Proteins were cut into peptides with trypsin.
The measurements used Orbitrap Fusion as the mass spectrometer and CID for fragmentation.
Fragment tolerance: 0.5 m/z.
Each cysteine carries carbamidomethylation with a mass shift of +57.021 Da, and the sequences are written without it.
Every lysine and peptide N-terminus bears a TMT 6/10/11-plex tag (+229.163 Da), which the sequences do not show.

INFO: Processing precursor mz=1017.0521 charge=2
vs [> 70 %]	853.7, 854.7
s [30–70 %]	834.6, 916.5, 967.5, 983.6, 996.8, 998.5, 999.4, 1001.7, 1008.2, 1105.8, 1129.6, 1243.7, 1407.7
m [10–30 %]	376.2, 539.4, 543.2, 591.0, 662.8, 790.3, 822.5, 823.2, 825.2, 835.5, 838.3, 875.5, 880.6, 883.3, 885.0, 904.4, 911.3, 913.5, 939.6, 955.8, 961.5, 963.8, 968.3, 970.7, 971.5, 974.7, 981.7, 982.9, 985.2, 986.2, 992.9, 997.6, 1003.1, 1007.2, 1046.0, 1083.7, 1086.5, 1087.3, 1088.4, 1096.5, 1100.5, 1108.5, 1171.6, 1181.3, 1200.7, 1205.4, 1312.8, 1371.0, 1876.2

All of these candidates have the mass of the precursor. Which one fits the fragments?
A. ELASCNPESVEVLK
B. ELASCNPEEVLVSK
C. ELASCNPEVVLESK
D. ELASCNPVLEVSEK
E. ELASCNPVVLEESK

E, sequence ELASCNPVVLEESK. In terms of matched b and y ions, the counts are 8 for A, 8 for B, 8 for C, 9 for D and 11 for E.

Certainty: 99%
Ions assigned: [(376.2, "y1"), (834.6, "y5"), (1129.6, "y8"), (1243.7, "y9"), (543.2, "b3"), (790.3, "b5"), (904.4, "b6"), (1100.5, "b8"), (1312.8, "b10"), (1171.6, "a9"), (1008.2, "precursor-H2O 2+"), (835.5, "y5 13C")]